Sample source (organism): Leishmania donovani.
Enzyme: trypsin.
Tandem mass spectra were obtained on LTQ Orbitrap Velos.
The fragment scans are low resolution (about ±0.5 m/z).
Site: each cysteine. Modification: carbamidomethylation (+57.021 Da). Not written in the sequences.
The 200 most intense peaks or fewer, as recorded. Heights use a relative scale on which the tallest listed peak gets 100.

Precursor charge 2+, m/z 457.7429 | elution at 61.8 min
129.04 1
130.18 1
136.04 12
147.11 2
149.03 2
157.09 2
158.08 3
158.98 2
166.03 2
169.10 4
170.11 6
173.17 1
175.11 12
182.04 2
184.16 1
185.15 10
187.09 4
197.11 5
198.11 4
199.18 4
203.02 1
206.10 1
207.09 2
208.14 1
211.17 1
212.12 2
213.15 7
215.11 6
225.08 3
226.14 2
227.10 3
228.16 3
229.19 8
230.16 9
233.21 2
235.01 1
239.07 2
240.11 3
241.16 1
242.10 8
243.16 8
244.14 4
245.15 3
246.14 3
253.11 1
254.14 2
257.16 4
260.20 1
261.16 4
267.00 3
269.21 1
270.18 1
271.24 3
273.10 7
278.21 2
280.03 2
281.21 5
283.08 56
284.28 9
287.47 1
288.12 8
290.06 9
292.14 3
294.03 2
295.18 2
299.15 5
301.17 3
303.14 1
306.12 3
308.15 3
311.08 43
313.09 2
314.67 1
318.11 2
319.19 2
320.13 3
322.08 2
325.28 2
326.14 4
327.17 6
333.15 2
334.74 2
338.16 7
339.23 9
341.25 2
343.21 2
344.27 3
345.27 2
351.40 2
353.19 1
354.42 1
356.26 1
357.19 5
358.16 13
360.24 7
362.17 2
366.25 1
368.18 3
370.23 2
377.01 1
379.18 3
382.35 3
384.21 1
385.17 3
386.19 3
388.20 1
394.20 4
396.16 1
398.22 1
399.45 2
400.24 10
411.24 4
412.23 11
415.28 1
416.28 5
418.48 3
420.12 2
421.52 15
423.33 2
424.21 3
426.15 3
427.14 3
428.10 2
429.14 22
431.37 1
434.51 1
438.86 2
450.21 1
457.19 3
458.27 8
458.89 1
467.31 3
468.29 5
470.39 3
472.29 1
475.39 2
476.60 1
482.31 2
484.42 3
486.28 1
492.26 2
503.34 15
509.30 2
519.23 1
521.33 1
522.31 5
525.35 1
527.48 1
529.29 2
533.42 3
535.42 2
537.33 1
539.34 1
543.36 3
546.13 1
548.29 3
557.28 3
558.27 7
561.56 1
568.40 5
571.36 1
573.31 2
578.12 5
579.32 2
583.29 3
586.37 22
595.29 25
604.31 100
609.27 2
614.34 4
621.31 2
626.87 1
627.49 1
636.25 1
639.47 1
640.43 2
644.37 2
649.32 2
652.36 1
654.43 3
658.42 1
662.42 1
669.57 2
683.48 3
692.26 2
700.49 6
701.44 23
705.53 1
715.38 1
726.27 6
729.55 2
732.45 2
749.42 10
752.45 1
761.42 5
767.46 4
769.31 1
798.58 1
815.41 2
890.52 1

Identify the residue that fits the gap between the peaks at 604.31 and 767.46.
The residue mass of tyrosine (Y) is 163.06, which matches the gap of 163.15.

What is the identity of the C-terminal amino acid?
Residue: arginine (R).

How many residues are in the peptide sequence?
Residue count: 7.

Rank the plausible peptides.
FYTSQLR
P(correct): 99%

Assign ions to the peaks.
y1 at 175.11 | y2 at 288.12 | y3 at 416.28 | y4 at 503.34 | y5 at 604.31 | y6 at 767.46 | b2 at 311.08 | b3 at 412.23 | y1-18 at 157.09 | y1-17 at 158.08 | y5-18 at 586.37 | y6-18 at 749.42 | b3-18 at 394.20 | a2 at 283.08 | Y immonium at 136.04

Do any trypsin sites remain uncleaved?
The peptide contains none.

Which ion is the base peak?
The signal at m/z 604.31 is annotated y5: the last 5 residues (TSQLR), charge 1+.